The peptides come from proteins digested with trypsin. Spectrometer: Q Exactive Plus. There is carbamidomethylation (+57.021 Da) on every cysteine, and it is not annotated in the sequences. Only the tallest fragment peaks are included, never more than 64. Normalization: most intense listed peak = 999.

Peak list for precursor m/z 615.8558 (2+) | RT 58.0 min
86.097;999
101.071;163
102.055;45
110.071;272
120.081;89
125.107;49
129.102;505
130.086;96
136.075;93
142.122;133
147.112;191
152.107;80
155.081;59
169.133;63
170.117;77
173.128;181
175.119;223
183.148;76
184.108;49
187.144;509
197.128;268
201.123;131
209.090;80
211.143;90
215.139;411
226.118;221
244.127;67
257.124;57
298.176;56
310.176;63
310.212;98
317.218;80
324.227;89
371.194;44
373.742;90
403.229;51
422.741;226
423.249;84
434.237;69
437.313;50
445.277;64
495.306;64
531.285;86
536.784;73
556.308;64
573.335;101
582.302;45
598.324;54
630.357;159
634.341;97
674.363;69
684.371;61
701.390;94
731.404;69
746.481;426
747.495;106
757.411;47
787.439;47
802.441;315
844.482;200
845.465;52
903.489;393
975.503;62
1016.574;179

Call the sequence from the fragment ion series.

The precursor, m/z 615.8558 with charge state 2+, has neutral mass 1229.697 Da.

Take water plus a proton (19.018) as the start and read the y series from the C-terminus:
y1 147.112: +128.094 = K
y3 317.218: +170.106 = a gap that could be A + V, or G + L/I
y4 445.277: +128.059 = Q
y5 573.335: +128.058 = Q
y6 701.390: +128.055 = Q
y7 802.441: +101.051 = T
y8 903.489: +101.048 = T
y9 1016.574: +113.085 = L/I
Going from the last y ion to the whole peptide (MH+): 214.13 = a gap that could be L/I + T

That gives <214.13>LTTQQQ<170.106>K; these steps do not settle the rest. Mass does not tell L from I, so L stands for either.

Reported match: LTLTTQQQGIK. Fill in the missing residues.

- LT: calculated 214.132, observed 214.13
- GI: calculated 170.106, observed 170.106
Whole peptide: calculated 1229.698 Da, measured 1229.697.

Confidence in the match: 99%
Ion assignments:
| m/z | ion |
|---|---|
| 86.097 | Imm-L/I |
| 101.071 | Imm-Q |
| 129.102 | y1-H2O |
| 130.086 | y1-NH3 |
| 147.112 | y1 |
| 187.144 | a2 |
| 197.128 | b2-H2O |
| 215.139 | b2 |
| 257.124 | QQ internal |
| 310.212 | b3-H2O |
| 317.218 | y3 |
| 445.277 | y4 |
| 556.308 | y5-NH3 |
| 573.335 | y5 |
| 684.371 | y6-NH3 |
| 701.390 | y6 |
| 802.441 | y7 |
| 903.489 | y8 |
| 1016.574 | y9 |